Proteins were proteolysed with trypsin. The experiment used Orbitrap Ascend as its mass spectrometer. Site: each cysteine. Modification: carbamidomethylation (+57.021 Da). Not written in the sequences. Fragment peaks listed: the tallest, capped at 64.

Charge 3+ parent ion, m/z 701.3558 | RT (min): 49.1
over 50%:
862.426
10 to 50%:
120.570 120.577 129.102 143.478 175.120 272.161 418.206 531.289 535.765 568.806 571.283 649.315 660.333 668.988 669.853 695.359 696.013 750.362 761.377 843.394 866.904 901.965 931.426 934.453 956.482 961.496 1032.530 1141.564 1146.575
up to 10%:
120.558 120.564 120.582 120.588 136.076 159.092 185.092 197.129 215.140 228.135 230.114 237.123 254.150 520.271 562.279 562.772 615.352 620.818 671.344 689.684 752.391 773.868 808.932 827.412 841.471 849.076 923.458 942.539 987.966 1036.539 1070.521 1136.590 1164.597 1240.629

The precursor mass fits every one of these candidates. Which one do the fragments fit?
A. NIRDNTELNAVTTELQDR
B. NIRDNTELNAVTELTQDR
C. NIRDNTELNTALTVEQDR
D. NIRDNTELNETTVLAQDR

A, sequence NIRDNTELNAVTTELQDR. In terms of matched b and y ions, the counts are 19 for A, 17 for B, 9 for C and 9 for D.

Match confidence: confident, 99%
Fragment assignments:
175.120 → y1+
418.206 → y3+
531.289 → y4+
660.333 → y5+
761.377 → y6+
862.426 → y7+
961.496 → y8+
1032.530 → y9+
1146.575 → y10+
228.135 → b2+
843.394 → b7+
956.482 → b8+
1070.521 → b9+
535.765 → b9++
1141.564 → b10+
571.283 → b10++
1240.629 → b11+
620.818 → b11++
671.344 → b12++
562.279 → b10-H2O++
562.772 → b10-NH3++
695.359 → prec-H2O+++
254.150 → internal-AVT-H2O
272.161 → internal-AVT